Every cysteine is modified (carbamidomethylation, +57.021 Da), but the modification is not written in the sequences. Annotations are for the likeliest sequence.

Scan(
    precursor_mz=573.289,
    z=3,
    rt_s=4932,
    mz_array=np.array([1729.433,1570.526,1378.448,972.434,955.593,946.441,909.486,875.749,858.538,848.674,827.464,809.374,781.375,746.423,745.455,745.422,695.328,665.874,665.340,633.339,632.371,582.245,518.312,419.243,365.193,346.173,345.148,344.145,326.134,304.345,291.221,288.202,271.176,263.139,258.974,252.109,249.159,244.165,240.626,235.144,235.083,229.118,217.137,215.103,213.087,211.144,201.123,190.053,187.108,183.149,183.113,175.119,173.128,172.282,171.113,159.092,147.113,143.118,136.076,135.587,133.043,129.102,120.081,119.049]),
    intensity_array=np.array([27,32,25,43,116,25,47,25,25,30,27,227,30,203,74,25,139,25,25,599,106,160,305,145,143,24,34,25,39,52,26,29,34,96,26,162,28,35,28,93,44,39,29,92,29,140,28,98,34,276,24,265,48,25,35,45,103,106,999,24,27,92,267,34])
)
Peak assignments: 175.119: y1 +R | 288.202: y2 +I | 419.243: y3 +M | 518.312: y4 +V | 633.339: y5 +D | 746.423: y6 +L | 909.486: y7 +Y | 252.109: b2 +NH | 365.193: b3 +I | 582.245: b5 +CG | 695.328: b6 +L | 809.374: b7 +N | 972.434: b8 +Y | 271.176: y2-NH3 | 235.083: b2-NH3 | 781.375: a7 | 143.118: GL-CO internal | 171.113: GL internal | 187.108: DV-CO internal | 201.123: LD-CO internal | 215.103: DV internal | 229.118: LD internal | 133.043: imm(C(cam)) | 136.076: imm(Y)
Best hit: NHICGLNYLDVMIR
Conf.: firm, 99%
Competing matches: n/a
Modifications: only the fixed ones | Monoisotopic mass: 1716.8440 Da | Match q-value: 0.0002 | Precursor neutral mass: 1716.845 Da | Residues the ladder does not order: N1-H2, C4-G5

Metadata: The enzyme used for digestion was trypsin. Which instrument? Q Exactive.